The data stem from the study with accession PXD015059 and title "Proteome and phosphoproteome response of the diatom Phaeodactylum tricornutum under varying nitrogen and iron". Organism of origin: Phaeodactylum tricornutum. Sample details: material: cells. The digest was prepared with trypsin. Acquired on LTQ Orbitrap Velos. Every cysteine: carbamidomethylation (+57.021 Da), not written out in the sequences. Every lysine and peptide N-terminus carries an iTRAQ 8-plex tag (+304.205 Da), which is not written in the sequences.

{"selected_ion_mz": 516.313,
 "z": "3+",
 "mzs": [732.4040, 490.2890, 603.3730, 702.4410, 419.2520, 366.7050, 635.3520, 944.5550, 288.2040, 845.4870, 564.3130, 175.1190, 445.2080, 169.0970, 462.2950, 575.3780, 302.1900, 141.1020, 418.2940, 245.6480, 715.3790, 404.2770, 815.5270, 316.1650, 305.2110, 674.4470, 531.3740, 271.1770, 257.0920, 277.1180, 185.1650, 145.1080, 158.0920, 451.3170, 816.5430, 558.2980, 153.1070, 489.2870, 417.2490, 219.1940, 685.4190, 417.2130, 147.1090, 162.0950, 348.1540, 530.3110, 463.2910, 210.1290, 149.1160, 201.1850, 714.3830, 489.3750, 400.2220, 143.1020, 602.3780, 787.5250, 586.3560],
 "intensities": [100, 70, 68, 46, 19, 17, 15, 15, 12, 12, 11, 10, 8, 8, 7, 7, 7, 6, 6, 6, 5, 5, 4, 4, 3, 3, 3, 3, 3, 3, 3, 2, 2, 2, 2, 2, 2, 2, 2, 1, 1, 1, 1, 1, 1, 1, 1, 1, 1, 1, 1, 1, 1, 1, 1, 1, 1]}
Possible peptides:
1. NAIVIPAFELR, 0.50
2. NALVIPAFELR, 0.50
I/L variants: identical fragment masses.
Matched peaks, taking the likeliest candidate:
y6	732.40
b2	490.29
b3	603.37
b4	702.44
b1	419.25
y6 2+	366.71
y5	635.35
y8	944.56
y2	288.20
y7	845.49
y4	564.31
y1	175.12
internal PAFE	445.21
internal PA	169.10
a2	462.30
a3	575.38
internal PA-CO	141.10
y6-NH3	715.38
b5	815.53
internal PAF	316.17
tag ion	305.21
a4	674.45
y2-NH3	271.18
internal FE	277.12
y1-NH3	158.09
y3	417.25
b4-NH3	685.42
internal AFE	348.15
y6-H2O	714.38
y3-NH3	400.22
b3-NH3	586.36